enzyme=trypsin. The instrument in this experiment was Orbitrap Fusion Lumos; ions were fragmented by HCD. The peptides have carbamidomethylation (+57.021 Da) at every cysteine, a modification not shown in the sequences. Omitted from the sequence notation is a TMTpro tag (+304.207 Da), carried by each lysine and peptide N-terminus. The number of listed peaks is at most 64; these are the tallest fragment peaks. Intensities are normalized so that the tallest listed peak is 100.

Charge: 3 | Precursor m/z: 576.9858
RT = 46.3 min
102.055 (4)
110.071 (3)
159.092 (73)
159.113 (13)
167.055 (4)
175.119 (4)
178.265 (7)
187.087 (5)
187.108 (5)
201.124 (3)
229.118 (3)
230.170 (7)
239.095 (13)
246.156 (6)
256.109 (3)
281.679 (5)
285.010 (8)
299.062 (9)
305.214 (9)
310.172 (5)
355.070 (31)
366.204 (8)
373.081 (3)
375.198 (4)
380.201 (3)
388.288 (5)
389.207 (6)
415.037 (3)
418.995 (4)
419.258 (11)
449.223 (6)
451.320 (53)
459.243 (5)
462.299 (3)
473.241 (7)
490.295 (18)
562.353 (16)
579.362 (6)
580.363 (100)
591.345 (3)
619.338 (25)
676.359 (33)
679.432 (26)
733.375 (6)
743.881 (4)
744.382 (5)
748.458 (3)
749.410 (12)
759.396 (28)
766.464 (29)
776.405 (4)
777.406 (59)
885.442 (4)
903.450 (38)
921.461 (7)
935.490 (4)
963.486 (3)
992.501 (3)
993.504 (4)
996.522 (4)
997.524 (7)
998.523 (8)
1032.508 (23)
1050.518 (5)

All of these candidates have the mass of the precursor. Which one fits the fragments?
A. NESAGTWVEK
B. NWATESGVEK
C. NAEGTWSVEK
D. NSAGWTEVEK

Best fit: C

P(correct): 99%
Labelled peaks: 102.055 -> immonium E; 159.092 -> immonium W; 159.113 -> internal SV-CO; 187.108 -> internal SV; 201.124 -> internal VE-CO; 229.118 -> internal VE; 281.679 -> y2-H2O++; 305.214 -> cleaved tag; 419.258 -> b1; 451.320 -> y1; 462.299 -> a2; 490.295 -> b2; 562.353 -> y2-H2O; 580.363 -> y2; 591.345 -> a3; 619.338 -> b3; 676.359 -> b4; 679.432 -> y3; 748.458 -> y4-H2O; 749.410 -> a5; 759.396 -> b5-H2O; 766.464 -> y4; 777.406 -> b5; 935.490 -> a6; 963.486 -> b6; 1032.508 -> b7-H2O; 1050.518 -> b7